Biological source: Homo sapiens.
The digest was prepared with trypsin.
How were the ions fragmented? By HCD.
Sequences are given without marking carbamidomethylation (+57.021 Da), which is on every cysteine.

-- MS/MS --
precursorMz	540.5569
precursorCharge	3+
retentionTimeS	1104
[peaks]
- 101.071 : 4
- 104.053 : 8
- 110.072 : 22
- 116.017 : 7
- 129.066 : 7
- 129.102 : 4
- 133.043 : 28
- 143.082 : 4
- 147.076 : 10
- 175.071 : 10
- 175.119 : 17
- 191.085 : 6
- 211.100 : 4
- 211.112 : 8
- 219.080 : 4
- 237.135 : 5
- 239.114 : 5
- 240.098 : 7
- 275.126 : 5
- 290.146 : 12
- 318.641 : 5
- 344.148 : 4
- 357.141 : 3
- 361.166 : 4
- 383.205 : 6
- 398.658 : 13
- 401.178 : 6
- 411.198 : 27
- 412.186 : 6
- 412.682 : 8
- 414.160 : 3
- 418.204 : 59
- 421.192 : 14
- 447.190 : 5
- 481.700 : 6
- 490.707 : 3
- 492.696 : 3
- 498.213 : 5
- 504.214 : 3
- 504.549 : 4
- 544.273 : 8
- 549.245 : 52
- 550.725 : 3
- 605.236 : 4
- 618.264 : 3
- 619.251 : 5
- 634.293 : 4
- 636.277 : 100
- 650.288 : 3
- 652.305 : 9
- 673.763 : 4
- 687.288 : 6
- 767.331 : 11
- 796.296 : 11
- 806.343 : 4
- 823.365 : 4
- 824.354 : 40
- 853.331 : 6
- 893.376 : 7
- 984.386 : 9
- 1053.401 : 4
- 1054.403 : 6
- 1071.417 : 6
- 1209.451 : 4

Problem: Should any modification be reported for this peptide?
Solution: Yes. What should be reported: deamidation on N8.

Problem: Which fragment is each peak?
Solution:
101.07  immonium Q
104.05  immonium M
110.07  immonium H
133.04  immonium C(cam)
147.08  a2
175.07  b2
175.12  y1
191.09  int. SM-CO
219.08  int. SM
237.14  int. VH
275.13  y4 2+
290.15  y2
318.64  y5 2+
357.14  int. PSGN[Deamidated]
383.21  a4
398.66  y6 2+
401.18  y3-NH3
411.20  b4
412.68  b9 2+
414.16  int. PSGN[Deamidated]G
418.20  y3
492.70  b10 2+
549.25  y4
605.24  y11 2+
618.26  y5-H2O
619.25  y5-NH3
634.29  b7-H2O
636.28  y5
652.31  b7
673.76  y12 2+
767.33  b8
806.34  b9-H2O
824.35  b9
853.33  y7
984.39  b10
1053.40  b11-H2O
1054.40  b11-H2O isotope
1071.42  b11

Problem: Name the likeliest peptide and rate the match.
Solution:
1. SSVHPSGN[Deamidated]GCSMQDR	near certain

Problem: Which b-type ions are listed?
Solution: b2, b4, b7, b8, b9, b10 and b11.

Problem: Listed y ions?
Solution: y1, y2, y3, y4, y5, y6, y7, y11 and y12.

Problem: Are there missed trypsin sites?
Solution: Count: 0.

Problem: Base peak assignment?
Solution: The ion observed at m/z 636.277 is y5. It represents the last 5 residues (SMQDR), charge 1+.